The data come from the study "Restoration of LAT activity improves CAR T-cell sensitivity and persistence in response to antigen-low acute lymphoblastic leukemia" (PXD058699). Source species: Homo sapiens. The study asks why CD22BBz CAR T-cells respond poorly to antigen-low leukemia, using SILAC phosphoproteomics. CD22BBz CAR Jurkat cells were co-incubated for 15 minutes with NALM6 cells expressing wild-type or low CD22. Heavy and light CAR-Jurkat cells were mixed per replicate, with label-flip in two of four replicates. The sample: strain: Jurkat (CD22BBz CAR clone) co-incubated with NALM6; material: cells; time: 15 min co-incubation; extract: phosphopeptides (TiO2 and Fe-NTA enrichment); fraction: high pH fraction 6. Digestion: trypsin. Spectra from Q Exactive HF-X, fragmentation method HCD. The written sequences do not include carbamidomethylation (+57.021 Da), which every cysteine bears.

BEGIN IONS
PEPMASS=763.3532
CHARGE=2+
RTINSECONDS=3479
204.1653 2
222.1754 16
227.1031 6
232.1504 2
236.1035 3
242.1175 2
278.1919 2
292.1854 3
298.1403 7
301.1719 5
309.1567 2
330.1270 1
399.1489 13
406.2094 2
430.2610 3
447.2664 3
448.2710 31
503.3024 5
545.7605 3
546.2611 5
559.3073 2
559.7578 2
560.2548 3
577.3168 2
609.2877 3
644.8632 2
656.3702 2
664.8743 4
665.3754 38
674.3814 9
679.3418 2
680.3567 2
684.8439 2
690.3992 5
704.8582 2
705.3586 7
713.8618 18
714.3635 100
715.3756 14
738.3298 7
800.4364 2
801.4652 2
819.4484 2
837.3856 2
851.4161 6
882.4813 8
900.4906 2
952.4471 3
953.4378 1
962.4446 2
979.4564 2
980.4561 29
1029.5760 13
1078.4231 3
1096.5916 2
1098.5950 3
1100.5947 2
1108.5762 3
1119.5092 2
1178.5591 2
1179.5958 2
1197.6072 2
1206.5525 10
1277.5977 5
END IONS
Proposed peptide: S[+79.9663]R[+6.0201]S[+79.9663]PLELEPEAK[+4.0251], probability 0.99
Modifications: phosphorylation on S1, a heavy SILAC label on R2, phosphorylation on S3 and a SILAC label on K12 | Monoisotopic mass: 1524.6871 Da | Precursor mass error: +3.1 ppm | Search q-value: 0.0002 | Source protein: DNA damage-binding protein 2 (DDB2, Q92466) | Residues: 24-35 | Precursor neutral mass: 1524.692 Da | Residues the ladder does not order: S1-R2, P4-L5, P9-E10, A11-K12
Labelled peaks:
ion	m/z
precursor-H3PO4++	714.3635
y4	448.2710
b8-H3PO4	980.4561
y2	222.1754
b3-H3PO4	399.1489
y9	1029.5760
b10-H3PO4	1206.5525
b6-H3PO4	738.3298
int PEA	298.1403
b7-H3PO4	851.4161
int EP	227.1031
b11-H3PO4	1277.5977
y6	690.3992
y10-H3PO4	1098.5950
y4-H2O	430.2610
b5-H3PO4	609.2877
b8	1078.4231
y5	577.3168
y5-H2O	559.3073
y2-H2O	204.1653
y7	819.4484
b2-H3PO4	232.1504
y10-H2O	1178.5591
b2	330.1270